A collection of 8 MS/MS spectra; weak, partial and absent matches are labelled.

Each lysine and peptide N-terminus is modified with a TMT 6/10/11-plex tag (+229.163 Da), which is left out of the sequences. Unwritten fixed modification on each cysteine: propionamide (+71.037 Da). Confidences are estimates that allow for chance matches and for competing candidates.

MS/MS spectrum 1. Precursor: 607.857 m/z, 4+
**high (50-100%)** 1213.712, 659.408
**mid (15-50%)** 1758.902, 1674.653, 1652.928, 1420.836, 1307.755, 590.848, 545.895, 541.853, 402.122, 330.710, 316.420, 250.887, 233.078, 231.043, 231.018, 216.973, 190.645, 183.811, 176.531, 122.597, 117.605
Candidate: KALCSFQIYSVPWK
Reliability: 0.60
Not ruled out: other [0.40]
Peak labels: 659.408 -> y3, 1307.755 -> b7, 1420.836 -> b8, 1652.928 -> b10-H2O

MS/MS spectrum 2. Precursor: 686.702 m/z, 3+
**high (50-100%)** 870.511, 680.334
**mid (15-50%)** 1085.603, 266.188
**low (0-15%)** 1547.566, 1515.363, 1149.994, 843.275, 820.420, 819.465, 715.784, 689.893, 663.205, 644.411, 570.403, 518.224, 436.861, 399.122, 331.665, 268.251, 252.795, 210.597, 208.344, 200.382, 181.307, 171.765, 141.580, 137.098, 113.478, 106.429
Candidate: AM[Oxidation]TMPPVSQPEGSIVLR
Reliability: 0.60
Not ruled out: AMTM[Oxidation]PPVSQPEGSIVLR [0.30]
Peak labels (first sequence): 644.411 -> y6, 680.334 -> b4, 689.893 -> y13^2, 870.511 -> y8, 1085.603 -> y10

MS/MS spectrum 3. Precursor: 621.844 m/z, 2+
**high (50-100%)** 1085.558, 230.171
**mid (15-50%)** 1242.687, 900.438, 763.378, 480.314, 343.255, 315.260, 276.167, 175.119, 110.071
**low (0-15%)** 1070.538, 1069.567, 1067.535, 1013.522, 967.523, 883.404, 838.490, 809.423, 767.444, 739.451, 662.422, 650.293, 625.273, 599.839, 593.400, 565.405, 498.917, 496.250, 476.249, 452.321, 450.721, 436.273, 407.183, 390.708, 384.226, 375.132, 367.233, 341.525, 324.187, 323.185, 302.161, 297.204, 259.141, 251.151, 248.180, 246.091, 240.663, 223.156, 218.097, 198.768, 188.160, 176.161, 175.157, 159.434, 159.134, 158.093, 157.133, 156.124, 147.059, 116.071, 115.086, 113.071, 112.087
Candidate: LHLCAETR
Reliability: 0.99
Not ruled out: none
Peak labels: 110.071 -> H immonium, 112.087 -> R-NH3 immonium, 158.093 -> y1-NH3, 175.119 -> y1, 218.097 -> internal CA-CO, 223.156 -> internal HL-CO, 230.171 -> whole tag, 246.091 -> internal CA, 251.151 -> internal HL, 259.141 -> y2-NH3, 276.167 -> y2, 315.260 -> a1, 343.255 -> b1, 375.132 -> internal CAE, 384.226 -> b4^2, 450.721 -> y7^2, 452.321 -> a2, 476.249 -> y4, 480.314 -> b2, 565.405 -> a3, 593.400 -> b3, 650.293 -> y5, 739.451 -> a4, 763.378 -> y6, 767.444 -> b4, 838.490 -> b5, 883.404 -> y7-NH3, 900.438 -> y7, 967.523 -> b6, 1242.687 -> precursor

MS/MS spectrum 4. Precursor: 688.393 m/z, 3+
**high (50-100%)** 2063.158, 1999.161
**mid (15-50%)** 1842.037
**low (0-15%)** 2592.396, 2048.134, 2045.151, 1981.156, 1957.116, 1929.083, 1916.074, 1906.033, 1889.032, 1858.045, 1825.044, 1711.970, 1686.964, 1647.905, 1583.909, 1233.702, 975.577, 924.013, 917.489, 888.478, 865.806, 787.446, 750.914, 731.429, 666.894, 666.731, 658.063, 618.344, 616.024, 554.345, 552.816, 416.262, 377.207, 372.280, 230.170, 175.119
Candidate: M[Oxidation]LQLVEESKDAGIR
Reliability: 0.90
Not ruled out: none
Peak labels: 175.119 -> y1, 230.170 -> whole tag, 377.207 -> b1, 416.262 -> y4, 552.816 -> y8^2, 618.344 -> b3, 731.429 -> b4, 787.446 -> y12^2, 888.478 -> b12^2, 975.577 -> y7, 1583.909 -> b10-CH4SO, 1647.905 -> b10, 1686.964 -> y13, 1711.970 -> b12-CH4SO, 1825.044 -> b13-CH4SO, 1889.032 -> b13, 2063.158 -> precursor

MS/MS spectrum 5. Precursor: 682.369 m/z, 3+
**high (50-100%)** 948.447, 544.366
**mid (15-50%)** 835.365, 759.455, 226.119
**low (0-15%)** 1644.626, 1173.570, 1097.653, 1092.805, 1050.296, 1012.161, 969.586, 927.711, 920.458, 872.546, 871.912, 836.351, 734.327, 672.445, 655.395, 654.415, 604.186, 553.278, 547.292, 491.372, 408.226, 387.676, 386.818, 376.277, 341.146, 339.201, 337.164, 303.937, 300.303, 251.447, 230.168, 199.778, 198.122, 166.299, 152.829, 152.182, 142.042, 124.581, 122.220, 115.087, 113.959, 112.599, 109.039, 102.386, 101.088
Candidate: MADCGGLPQISQPAK
Reliability: 0.90
Not ruled out: none
Peak labels: 198.122 -> internal PQ-CO, 226.119 -> internal PQ, 339.201 -> internal LPQ, 376.277 -> y1, 544.366 -> y3, 654.415 -> y4-H2O, 655.395 -> y4-NH3, 759.455 -> y5, 835.365 -> b6, 872.546 -> y6, 920.458 -> a7, 948.447 -> b7, 1097.653 -> y8, 1173.570 -> b9

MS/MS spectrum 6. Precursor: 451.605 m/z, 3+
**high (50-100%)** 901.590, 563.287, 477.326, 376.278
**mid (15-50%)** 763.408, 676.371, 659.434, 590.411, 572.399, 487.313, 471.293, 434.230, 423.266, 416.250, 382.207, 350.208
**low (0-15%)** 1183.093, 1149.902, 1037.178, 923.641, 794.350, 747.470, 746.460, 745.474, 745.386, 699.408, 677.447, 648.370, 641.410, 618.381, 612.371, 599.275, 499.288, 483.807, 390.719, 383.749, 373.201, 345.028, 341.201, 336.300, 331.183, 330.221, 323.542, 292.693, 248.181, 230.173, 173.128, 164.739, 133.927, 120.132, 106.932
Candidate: WM[Oxidation]LSLTK
Reliability: 0.99
Not ruled out: none
Peak labels: 230.173 -> whole tag, 330.221 -> y4-H2O^2, 376.278 -> y1, 416.250 -> b1, 477.326 -> y2, 499.288 -> b2-CH4SO, 563.287 -> b2, 572.399 -> y3-H2O, 590.411 -> y3, 612.371 -> b3-CH4SO, 648.370 -> a3, 659.434 -> y4-H2O, 676.371 -> b3, 677.447 -> y4, 699.408 -> b4-CH4SO, 745.386 -> b4-H2O, 763.408 -> b4

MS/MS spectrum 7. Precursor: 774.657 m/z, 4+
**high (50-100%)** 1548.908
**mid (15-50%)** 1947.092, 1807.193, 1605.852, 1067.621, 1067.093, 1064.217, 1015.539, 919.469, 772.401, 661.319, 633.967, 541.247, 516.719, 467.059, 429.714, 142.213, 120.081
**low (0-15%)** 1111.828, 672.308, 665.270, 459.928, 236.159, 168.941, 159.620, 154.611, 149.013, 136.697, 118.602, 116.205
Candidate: CEQCQSVVKPDIVFFGENLPSR
Reliability: 0.90
Not ruled out: none
Peak labels: 120.081 -> F immonium, 661.319 -> b3, 772.401 -> y7, 919.469 -> y8, 1015.539 -> b13^2, 1067.093 -> y17^2, 1605.852 -> b9, 1947.092 -> y15

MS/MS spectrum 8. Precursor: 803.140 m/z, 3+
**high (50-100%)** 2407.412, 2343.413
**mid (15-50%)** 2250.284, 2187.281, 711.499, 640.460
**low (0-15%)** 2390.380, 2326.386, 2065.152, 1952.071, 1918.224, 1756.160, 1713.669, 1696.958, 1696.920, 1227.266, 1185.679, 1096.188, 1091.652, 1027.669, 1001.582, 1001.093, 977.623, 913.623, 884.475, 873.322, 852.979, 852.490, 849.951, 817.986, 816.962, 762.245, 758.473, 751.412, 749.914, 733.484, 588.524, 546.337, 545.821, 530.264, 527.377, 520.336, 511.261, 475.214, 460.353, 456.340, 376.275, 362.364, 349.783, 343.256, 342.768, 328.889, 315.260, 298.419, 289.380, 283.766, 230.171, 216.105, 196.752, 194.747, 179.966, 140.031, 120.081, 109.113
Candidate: ILALAPTFEMNPM[Oxidation]KK
Reliability: 0.99
Not ruled out: none
Peak labels: 120.081 -> F immonium, 230.171 -> whole tag, 315.260 -> a1, 343.256 -> b1, 376.275 -> y1, 456.340 -> b2, 527.377 -> b3, 546.337 -> y5^2, 640.460 -> b4, 711.499 -> b5, 749.914 -> y8^2, 884.475 -> y11^2, 913.623 -> y4-CH4SO, 977.623 -> y4, 1027.669 -> y5-CH4SO, 1696.920 -> y10, 1952.071 -> y13, 2065.152 -> y14, 2407.412 -> precursor

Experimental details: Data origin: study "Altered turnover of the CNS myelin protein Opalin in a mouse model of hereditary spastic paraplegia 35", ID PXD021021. Origin (species): Mus musculus. The study asks how loss of fatty acid 2-hydroxylase (FA2H), the cause of spastic paraplegia 35, changes the protein make-up of central nervous system myelin. Brain myelin from wild-type and FA2H knockout mice aged 6, 13 and 17 months was compared by TMT-labelled quantitative proteomics. Protein cleavage by trypsin. MS/MS acquired on LTQ Orbitrap Velos. Where isotope peaks gave a fragment's charge, it was converted to its singly charged m/z.